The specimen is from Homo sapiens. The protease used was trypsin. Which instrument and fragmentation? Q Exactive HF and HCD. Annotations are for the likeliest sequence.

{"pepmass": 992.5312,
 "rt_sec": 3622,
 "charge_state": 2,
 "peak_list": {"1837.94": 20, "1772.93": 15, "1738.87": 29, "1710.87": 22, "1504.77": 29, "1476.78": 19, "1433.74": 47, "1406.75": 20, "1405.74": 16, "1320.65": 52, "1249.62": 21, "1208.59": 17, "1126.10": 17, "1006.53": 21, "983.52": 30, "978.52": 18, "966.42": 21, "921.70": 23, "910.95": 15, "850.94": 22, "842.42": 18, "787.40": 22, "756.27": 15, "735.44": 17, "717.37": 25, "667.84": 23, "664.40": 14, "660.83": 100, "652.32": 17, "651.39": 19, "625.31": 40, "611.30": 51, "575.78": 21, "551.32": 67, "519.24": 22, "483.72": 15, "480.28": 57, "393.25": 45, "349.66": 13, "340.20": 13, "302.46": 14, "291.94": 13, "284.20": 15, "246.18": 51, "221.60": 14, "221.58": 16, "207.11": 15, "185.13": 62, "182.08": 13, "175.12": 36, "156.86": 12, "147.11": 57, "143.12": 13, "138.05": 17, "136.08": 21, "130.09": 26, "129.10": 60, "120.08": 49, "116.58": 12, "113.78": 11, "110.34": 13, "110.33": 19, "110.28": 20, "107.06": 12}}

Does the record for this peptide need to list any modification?
None to report.

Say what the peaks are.
147.11,y1 +K
246.18,y2 +V
393.25,y3 +F
480.28,y4 +S
551.32,y5 +A
664.40,y6 +I
735.44,y7 +A
978.52,y9 +NE
850.94,y15²⁺
185.13,b2 +IA
284.20,b3 +V
651.39,b6 +PRN
1006.53,b9 +PEE
1249.62,b11 +NE
625.31,b11²⁺
1320.65,b12 +A
660.83,b12²⁺
1433.74,b13 +I
717.37,b13²⁺
1504.77,b14 +A
1738.87,b16 +SF
1837.94,b17 +V
129.10,y1-H2O
130.09,y1-NH3
842.42,y15-NH3²⁺
652.32,b12-NH3²⁺
787.40,b15-H2O²⁺
1405.74,a13
1476.78,a14
1710.87,a16
983.52,prec-H2O²⁺
120.08,imm F
1406.75,a13+i

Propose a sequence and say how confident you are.
IAVPRNPEENEAIASFVK
Estimated probability: 0.99